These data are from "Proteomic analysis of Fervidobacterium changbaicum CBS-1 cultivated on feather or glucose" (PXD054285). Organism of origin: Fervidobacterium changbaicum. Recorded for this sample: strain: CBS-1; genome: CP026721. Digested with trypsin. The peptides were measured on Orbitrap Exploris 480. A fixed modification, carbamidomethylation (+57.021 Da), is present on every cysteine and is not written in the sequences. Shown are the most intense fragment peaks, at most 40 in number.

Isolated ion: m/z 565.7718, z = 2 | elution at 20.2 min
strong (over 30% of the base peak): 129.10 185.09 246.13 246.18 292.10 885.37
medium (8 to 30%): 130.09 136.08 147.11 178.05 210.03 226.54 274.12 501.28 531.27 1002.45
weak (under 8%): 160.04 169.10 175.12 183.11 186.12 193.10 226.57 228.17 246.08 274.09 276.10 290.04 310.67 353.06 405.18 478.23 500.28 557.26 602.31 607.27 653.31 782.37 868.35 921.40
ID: KGYEEYDVK 99%
Molecular formula: C51H75N11O18
Monoisotopic mass: 1129.5292 Da
Precursor mass error: -0.1 ppm
Explained intensity: 40%
Backbone bonds with an ion: 7 of 8
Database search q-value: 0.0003
Taxon: Fervidobacterium changbaicum
Order not fixed by the main ion series: Y6-D7
Interpreted peaks:
y(1)-H2O+	129.10
y(1)-NH3+	130.09
imm. Y	136.08
y(1)+	147.11
b(2)-NH3+	169.10
b(2)+	186.12
y(2)-H2O+	228.17
y(2)+	246.18
b(4)+	478.23
prec-NH3++	557.26
b(5)+	607.27
y(5)+	653.31
y(6)+	782.37
b(7)-NH3+	868.35
b(7)+	885.37
y(8)+	1002.45